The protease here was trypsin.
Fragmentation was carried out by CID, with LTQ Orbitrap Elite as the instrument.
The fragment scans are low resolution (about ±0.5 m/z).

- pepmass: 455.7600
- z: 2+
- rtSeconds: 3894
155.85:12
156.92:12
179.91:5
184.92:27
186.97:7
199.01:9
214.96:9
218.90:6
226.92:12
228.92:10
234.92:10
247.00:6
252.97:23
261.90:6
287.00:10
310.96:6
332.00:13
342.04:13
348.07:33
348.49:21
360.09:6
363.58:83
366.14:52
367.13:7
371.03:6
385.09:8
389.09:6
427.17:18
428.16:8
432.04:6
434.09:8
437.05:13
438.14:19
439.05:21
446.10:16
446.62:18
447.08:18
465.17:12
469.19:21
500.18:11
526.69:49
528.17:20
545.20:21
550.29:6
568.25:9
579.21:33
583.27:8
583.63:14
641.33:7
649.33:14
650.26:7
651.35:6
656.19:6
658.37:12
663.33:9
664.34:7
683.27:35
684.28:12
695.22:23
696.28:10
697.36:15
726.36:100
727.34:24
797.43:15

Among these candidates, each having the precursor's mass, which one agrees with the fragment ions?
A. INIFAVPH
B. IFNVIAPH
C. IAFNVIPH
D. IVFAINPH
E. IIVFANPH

It is C, IAFNVIPH.

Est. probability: 99%
Fragment matches:
mz,ion
155.85,y(1)
184.92,b(2)
234.92,y(2)-H2O
252.97,y(2)
332.00,b(3)
348.07,y(3)-H2O
363.58,y(6)²⁺
366.14,y(3)
367.13,y(3)+i
446.10,b(4)
446.62,prec-H2O²⁺
465.17,y(4)
528.17,b(5)-NH3
545.20,b(5)
579.21,y(5)
641.33,b(6)-NH3
658.37,b(6)
726.36,y(6)
727.34,y(6)+i
797.43,y(7)